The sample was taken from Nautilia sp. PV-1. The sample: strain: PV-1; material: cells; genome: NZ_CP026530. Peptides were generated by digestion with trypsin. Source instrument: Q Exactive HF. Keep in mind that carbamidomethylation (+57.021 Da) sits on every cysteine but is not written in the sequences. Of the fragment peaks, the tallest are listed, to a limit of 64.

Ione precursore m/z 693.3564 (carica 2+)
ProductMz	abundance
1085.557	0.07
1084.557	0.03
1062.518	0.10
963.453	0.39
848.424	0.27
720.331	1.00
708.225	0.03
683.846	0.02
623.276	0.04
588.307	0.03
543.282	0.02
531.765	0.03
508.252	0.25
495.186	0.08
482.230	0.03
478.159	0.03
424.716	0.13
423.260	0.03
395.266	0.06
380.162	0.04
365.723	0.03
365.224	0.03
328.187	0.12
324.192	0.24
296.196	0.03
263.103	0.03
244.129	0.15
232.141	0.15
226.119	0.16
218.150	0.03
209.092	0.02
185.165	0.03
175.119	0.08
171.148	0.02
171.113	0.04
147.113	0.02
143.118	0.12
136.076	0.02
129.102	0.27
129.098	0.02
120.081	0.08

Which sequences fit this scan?
[-17.0265]-QVLVDKPDFEGR - 0.99

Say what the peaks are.
120.081: immonium F
175.119: y1
232.141: y2
244.129: int(DK)
263.103: int(DF)
296.196: a3
324.192: b3
328.187: int(LVD)
395.266: a4
423.260: b4
424.716: y7++
482.230: y8++
508.252: y4
531.765: y9++
588.307: y10++
623.276: y5
720.331: y6
848.424: y7
963.453: y8
1062.518: y9

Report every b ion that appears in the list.
b3 and b4.

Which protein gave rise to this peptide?
ATP-dependent zinc metalloprotease FtsH (ftsH, B9L7G5, Nautilia profundicola), residues 339 to 350.

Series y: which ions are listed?
y1, y2, y4, y5, y6, y7, y8, y9 and y10.